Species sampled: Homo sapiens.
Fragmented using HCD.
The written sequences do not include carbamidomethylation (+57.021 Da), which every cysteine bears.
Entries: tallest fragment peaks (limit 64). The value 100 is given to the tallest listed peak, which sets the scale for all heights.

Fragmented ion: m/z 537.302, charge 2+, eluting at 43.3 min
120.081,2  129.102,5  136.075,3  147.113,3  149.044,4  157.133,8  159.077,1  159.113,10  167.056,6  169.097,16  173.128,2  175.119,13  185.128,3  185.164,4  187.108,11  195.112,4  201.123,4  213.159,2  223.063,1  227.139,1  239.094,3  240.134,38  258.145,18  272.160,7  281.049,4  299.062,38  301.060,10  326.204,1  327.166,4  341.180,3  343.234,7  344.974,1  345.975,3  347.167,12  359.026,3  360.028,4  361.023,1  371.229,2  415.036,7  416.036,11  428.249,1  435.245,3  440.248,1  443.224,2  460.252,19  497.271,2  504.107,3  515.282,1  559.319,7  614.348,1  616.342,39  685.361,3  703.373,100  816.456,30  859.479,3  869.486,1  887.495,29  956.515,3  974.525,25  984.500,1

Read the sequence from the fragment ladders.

With m/z 537.302 and charge 2+, the precursor has a neutral mass of 1072.589 Da.

With water plus a proton (19.018) as the starting point, the y ladder from the C-terminus reads:
y1 175.119: +156.101 = R
y3 347.167: +172.048 = a gap that may be D + G (this step gives no order)
y4 460.252: +113.085 = L/I
y5 559.319: +99.067 = V
y6 616.342: +57.023 = G
y7 703.373: +87.031 = S
y8 816.456: +113.083 = L/I
y9 887.495: +71.039 = A
y10 974.525: +87.030 = S
Going from the last y ion to the whole peptide (MH+): 99.07 = V

b ions read from the N-terminal end; the starting point is a proton (1.007):
b2 187.108: +186.101 = a gap that may be S + V (this step gives no order)
b3 258.145: +71.037 = A
b4 371.229: +113.084 = L/I
b6 515.282: +144.053 = a gap that may be G + S (this step gives no order)
b7 614.348: +99.066 = V

Result: VSALSGVL[172.048 Da]R, incomplete where a mass is shown. Any L could be I.

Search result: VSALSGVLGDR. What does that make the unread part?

172.048: GD, 172.048 by calculation
The peptide's calculated mass is 1072.588 Da.

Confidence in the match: near certain
What each peak is: internal AL-CO = 157.133, internal SA = 159.077, a2 = 159.113, b2-H2O = 169.097, internal LS-CO = 173.128, y1 = 175.119, internal AL = 185.128, internal VL-CO = 185.164, b2 = 187.108, internal LS = 201.123, internal VL = 213.159, b3-H2O = 240.134, b3 = 258.145, internal SAL = 272.160, a4 = 343.234, y3 = 347.167, b4 = 371.229, y9-H2O 2+ = 435.245, b5-H2O = 440.248, y4-NH3 = 443.224, y4 = 460.252, b6-H2O = 497.271, b6 = 515.282, y5 = 559.319, b7 = 614.348, y6 = 616.342, y7-H2O = 685.361, y7 = 703.373, y8 = 816.456, y9-H2O = 869.486, y9 = 887.495, y10-H2O = 956.515, y10 = 974.525